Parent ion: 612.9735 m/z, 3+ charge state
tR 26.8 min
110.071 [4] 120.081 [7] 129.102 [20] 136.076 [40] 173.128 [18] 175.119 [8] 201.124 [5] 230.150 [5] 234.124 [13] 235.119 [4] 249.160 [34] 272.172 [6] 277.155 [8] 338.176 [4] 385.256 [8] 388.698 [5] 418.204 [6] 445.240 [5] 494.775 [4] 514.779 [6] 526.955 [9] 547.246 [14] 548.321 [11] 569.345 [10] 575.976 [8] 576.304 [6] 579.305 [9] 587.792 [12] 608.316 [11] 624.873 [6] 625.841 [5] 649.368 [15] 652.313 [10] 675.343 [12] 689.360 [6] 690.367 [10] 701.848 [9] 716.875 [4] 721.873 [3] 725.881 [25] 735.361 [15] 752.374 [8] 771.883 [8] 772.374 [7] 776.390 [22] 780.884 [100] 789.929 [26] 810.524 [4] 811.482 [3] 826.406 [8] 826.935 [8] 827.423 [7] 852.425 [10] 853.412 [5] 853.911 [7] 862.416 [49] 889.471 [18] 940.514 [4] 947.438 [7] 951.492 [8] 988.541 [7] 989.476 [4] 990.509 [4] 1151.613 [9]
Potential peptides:
#1 IYGTVEARPDWC[+71.0371]ISR	70%
Neutral mass: 1835.899 Da
Peak assignments:
- Imm-Y, 136.076
- int TV-CO, 173.128
- y(1), 175.119
- int TV, 201.124
- a(2), 249.160
- b(2), 277.155
- y(9) 2+, 587.792
- y(10) 2+, 652.313
- y(11) 2+, 701.848
- y(5), 735.361
- y(12) 2+, 752.374
- y(13)-H2O 2+, 771.883
- y(13)-NH3 2+, 772.374
- y(13) 2+, 780.884
- y(14)-H2O 2+, 853.412
- y(14)-H2O 2+ isotope, 853.911
- y(14) 2+, 862.416
- y(7), 947.438

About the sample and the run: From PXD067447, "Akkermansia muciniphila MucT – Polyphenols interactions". The biological material was derived from Akkermansia muciniphila ATCC BAA-835. Recorded for this sample: strain: MucT (ATCC BAA-835); material: cells; medium: basal medium; treatment: vehicle control; time: 12 h. Digest: trypsin. Data were collected with HCD fragmentation on Orbitrap Exploris 480.